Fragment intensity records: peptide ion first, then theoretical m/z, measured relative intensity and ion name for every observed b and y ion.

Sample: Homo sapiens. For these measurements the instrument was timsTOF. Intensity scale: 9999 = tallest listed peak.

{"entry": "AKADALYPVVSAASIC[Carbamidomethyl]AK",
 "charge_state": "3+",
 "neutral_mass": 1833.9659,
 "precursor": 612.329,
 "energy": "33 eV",
 "peak_list": [[367.198,2123,"b7++"],[378.181,3918,"y3"],[386.203,3632,"b4"],[415.724,5795,"b8++"],[453.739,1510,"y9++"],[465.258,4775,"b9++"],[491.265,6816,"y4"],[551.800,4204,"y11++"],[558.308,6733,"b11++"],[570.325,3225,"b6"],[578.297,4733,"y5"],[629.346,4531,"b13++"],[649.334,8446,"y6"],[720.371,3183,"y7"],[733.388,9999,"b7"],[807.403,7387,"y8"],[809.419,3999,"b16++"],[906.471,8490,"y9"],[929.509,6572,"b9"],[1005.540,1837,"y10"],[1028.578,1592,"b10"],[1102.593,3388,"y11"],[1257.684,1510,"b13"]]}

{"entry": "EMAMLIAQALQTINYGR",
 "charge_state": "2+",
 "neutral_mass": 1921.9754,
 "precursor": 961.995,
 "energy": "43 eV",
 "peak_list": [[261.090,6581,"b2"],[332.127,2903,"b3"],[395.204,3547,"y3"],[463.168,6450,"b4"],[509.247,3806,"y4"],[576.252,9999,"b5"],[622.331,7485,"y5"],[689.336,6581,"b6"],[723.378,6840,"y6"],[760.373,7031,"b7"],[851.437,2968,"y7"],[888.432,2517,"b8"],[959.469,4194,"b9"],[964.521,3291,"y8"],[1035.558,4968,"y9"],[1072.553,2064,"b10"],[1163.617,2710,"y10"],[1200.612,2839,"b11"],[1234.654,4580,"y11"],[1301.659,3999,"b12"],[1347.738,3806,"y12"],[1460.822,2258,"y13"],[1528.786,1484,"b14"],[1691.849,3354,"b15"]]}

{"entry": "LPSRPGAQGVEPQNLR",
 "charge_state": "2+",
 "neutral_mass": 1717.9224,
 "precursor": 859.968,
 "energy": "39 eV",
 "peak_list": [[627.357,6171,"y5"],[756.400,8520,"y6"],[912.490,9999,"y8"],[1092.580,5063,"b11"],[1265.660,6542,"y12"]]}

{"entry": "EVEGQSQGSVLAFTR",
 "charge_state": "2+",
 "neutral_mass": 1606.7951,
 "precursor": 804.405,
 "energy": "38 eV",
 "peak_list": [[229.118,3999,"b2"],[276.167,6816,"y2"],[423.235,6547,"y3"],[494.272,6000,"y4"],[543.241,7001,"b5"],[607.356,8544,"y5"],[630.273,9999,"b6"],[706.425,5361,"y6"],[815.353,3999,"b8"],[850.478,7270,"y8"],[902.385,9818,"b9"],[978.537,4726,"y9"],[1001.453,3364,"b10"],[1065.569,5454,"y10"],[1114.537,6274,"b11"],[1379.691,3728,"y13"],[1433.691,4726,"b14"]]}

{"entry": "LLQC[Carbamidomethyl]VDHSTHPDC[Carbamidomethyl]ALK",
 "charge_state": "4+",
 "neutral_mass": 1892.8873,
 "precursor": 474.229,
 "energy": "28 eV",
 "peak_list": [[260.197,3690,"y2"],[331.234,4881,"y3"],[352.176,5475,"y6++"],[355.234,4881,"b3"],[471.229,8273,"y8++"],[491.265,4583,"y4"],[583.275,3986,"y10++"],[606.292,3986,"y5"],[614.333,4403,"b5"],[640.788,8451,"y11++"],[690.322,9999,"y12++"],[703.344,7736,"y6"],[729.360,5118,"b6"],[770.338,5416,"y13++"],[834.367,4465,"y14++"],[840.403,2500,"y7"],[941.451,3153,"y8"],[1028.483,5537,"y9"],[1280.569,3274,"y11"]]}

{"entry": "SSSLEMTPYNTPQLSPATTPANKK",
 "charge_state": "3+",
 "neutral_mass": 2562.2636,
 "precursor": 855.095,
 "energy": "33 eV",
 "peak_list": [[504.230,7738,"b5"],[635.271,9999,"b6"],[914.484,9999,"y17++"],[927.526,6547,"y9"],[965.007,8568,"y18++"],[1030.528,7738,"y19++"],[1095.049,8095,"y20++"]]}

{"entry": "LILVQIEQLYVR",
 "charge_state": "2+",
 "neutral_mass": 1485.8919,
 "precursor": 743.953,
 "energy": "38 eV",
 "peak_list": [[227.175,2475,"b2"],[274.187,937,"y2"],[340.259,8461,"b3"],[437.251,2907,"y3"],[439.328,5600,"b4"],[550.335,2403,"y4"],[567.386,1755,"b5"],[678.393,3364,"y5"],[680.471,1178,"b6"],[807.436,9999,"y6"],[809.513,1778,"b7"],[920.520,3076,"y7"],[937.572,1394,"b8"],[1048.579,6684,"y8"],[1050.656,937,"b9"],[1147.647,1443,"y9"],[1213.719,1009,"b10"],[1260.731,841,"y10"],[1373.815,1490,"y11"]]}

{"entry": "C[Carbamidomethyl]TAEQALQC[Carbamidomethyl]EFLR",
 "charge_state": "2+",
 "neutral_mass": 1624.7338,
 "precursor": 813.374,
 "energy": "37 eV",
 "peak_list": [[262.086,5317,"b2"],[288.203,5507,"y2"],[333.123,4494,"b3"],[435.271,3164,"y3"],[462.165,9999,"b4"],[564.314,7909,"y4"],[590.224,5317,"b5"],[661.261,6899,"b6"],[724.345,3164,"y5"],[774.345,5883,"b7"],[852.403,6327,"y6"],[902.404,4367,"b8"],[965.487,4746,"y7"],[1036.524,4367,"y8"],[1062.434,2088,"b9"],[1164.583,5063,"y9"],[1191.477,3735,"b10"],[1293.626,4367,"y10"],[1364.663,2849,"y11"],[1465.710,2341,"y12"]]}

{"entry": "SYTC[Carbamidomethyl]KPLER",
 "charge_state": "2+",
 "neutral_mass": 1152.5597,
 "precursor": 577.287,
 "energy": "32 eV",
 "peak_list": [[251.103,5351,"b2"],[352.150,3349,"b3"],[417.246,3100,"y3"],[512.181,3100,"b4"],[514.298,8398,"y4"],[642.393,5097,"y5"],[737.329,5751,"b6"],[802.424,4499,"y6"],[903.472,9999,"y7"],[979.455,1600,"b8"]]}

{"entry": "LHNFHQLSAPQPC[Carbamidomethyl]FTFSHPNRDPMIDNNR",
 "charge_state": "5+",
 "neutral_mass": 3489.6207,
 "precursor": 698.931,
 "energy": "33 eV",
 "peak_list": [[251.150,3779,"b2"],[365.193,2396,"b3"],[389.193,5991,"b6++"],[403.205,4240,"y3"],[445.735,5117,"b7++"],[489.251,6083,"b8++"],[512.262,5297,"b4"],[518.232,4746,"y4"],[524.770,8017,"b9++"],[573.296,2027,"b10++"],[631.316,3410,"y5"],[637.325,4148,"b11++"],[649.320,4609,"b5"],[671.320,9999,"y11++"],[739.849,4792,"y12++"],[765.867,8481,"b13++"],[777.379,3178,"b6"],[783.366,5117,"y13++"],[856.900,2489,"y14++"],[859.409,6772,"y7"],[890.463,2027,"b7"],[907.424,6269,"y15++"],[963.459,2304,"b16++"],[974.436,1612,"y8"],[977.495,3547,"b8"],[980.958,9169,"y16++"],[1048.532,2995,"b9"],[1060.973,1752,"y17++"],[1109.500,5439,"y18++"],[1145.585,2810,"b10"],[1173.529,4609,"y19++"],[1222.055,4470,"y20++"],[1273.644,3872,"b11"]]}